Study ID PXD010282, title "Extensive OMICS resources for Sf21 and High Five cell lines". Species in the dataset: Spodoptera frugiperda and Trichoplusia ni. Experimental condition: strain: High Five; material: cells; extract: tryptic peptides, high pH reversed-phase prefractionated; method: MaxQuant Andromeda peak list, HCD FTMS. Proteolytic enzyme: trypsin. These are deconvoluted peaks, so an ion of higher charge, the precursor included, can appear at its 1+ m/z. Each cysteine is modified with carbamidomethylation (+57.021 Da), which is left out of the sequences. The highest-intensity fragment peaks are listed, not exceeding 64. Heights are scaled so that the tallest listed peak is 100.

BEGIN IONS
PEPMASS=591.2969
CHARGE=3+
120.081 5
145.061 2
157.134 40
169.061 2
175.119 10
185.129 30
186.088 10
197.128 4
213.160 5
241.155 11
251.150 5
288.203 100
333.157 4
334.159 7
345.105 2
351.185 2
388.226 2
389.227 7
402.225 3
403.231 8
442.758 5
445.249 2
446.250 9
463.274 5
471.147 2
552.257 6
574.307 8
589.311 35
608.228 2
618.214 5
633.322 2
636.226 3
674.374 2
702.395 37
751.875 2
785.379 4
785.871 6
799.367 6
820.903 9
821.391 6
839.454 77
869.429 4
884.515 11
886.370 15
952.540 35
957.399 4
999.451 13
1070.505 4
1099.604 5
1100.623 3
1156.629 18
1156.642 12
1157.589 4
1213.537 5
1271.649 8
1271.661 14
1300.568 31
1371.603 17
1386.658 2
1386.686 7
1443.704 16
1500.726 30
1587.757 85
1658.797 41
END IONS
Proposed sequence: IASGGDDGFLHIWDLR, high, 99%
Calculated monoisotopic mass: 1770.8689 Da
Precursor mass error: -0.0 ppm
Bond coverage: 15 of 15
Residues the ladder does not order: none
Interpreted peaks:
mz,ion
120.081,F immonium
145.061,int SG
157.134,a_2
175.119,y_1
185.129,b_2
251.150,int LH
288.203,y_2
345.105,int GGDD
403.231,y_3
552.257,int HIWD
589.311,y_4
702.395,y_5
785.379,y_14-H2O++
785.871,y_14-NH3++
820.903,y_15-H2O++
821.391,y_15-NH3++
839.454,y_6
952.540,y_7
1099.604,y_8
1156.629,y_9
1271.649,y_10
1386.686,y_11
1443.704,y_12
1500.726,y_13
1587.757,y_14
1658.797,y_15